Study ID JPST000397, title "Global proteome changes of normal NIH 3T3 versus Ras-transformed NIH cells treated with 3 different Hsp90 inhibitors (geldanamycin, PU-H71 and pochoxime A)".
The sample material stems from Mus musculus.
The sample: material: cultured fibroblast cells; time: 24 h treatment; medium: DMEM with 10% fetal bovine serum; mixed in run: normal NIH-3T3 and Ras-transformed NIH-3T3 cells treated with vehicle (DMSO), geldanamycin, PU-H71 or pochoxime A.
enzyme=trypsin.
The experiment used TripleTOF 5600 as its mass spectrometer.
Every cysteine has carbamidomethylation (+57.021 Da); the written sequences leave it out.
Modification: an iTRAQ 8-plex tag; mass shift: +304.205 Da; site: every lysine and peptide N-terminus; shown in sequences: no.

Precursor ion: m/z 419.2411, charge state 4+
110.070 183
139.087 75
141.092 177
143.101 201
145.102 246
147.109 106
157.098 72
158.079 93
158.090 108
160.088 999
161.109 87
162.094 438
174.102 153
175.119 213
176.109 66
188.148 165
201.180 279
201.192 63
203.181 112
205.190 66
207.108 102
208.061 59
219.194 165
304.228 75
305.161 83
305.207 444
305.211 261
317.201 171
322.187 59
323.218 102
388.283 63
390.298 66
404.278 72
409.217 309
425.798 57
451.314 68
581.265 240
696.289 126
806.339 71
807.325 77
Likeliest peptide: LKQDGDSFR, probability 0.99
Mass error: -0.3 ppm
Intensity explained: 25%
Bond coverage: 6 of 8
Explained peaks: y3 = 409.217, tag ion = 305.211, y5 = 581.265, y1 = 175.119, y6 = 696.289, y1-17 = 158.090, y2-17 = 305.161, y7-17 = 807.325, y7-18 = 806.339, a1 = 390.298, y2 = 322.187, b2^2+ = 425.798